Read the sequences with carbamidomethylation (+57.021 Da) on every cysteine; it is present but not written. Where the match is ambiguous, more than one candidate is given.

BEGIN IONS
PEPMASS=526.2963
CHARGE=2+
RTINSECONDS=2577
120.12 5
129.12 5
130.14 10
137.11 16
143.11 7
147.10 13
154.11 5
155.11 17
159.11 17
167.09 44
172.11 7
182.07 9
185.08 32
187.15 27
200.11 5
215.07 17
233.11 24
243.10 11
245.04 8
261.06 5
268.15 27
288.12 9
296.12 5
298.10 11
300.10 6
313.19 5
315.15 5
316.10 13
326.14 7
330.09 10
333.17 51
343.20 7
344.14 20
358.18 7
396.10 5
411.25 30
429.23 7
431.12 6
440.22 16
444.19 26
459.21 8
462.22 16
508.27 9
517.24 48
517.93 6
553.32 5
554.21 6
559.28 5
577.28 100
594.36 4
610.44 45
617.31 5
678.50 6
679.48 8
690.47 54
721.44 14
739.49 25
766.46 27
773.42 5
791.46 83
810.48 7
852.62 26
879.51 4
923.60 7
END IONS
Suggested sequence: QALEGLGDLK(+8.01) (confidence 0.99)
Modifications: a heavy SILAC label on K10; Calculated monoisotopic mass: 1050.5801 Da; Precursor mass error: -1.9 ppm; Bond coverage: 8 of 9; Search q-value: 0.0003; Residues whose order the peaks leave open: G7-D8
Peaks accounted for: 137.11 is y1-18; 155.11 is y1; 172.11 is a2; 182.07 is b2-18; 200.11 is b2; 268.15 is y2; 296.12 is b3-17; 313.19 is b3; 440.22 is y4; 462.22 is y9^2; 517.24 is precursor-18^2; 553.32 is y5; 594.36 is b6-18; 610.44 is y6; 721.44 is y7-18; 739.49 is y7; 766.46 is b8-18; 852.62 is y8; 879.51 is b9-18; 923.60 is y9

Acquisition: Sampled organism(s): Homo sapiens. The sample: strain: HEK293 Flp-In T-REx; material: whole cell lysate; medium: SILAC DMEM high glucose with 10% dialyzed FBS; time: 72 h after siRNA transfection; silac mix: TRABD siRNA versus non-targeting siRNA. The proteins underwent trypsin digestion. Recorded with HCD fragmentation (instrument: Orbitrap Ascend). Fragments were measured at unit resolution, so match them within 0.5 m/z.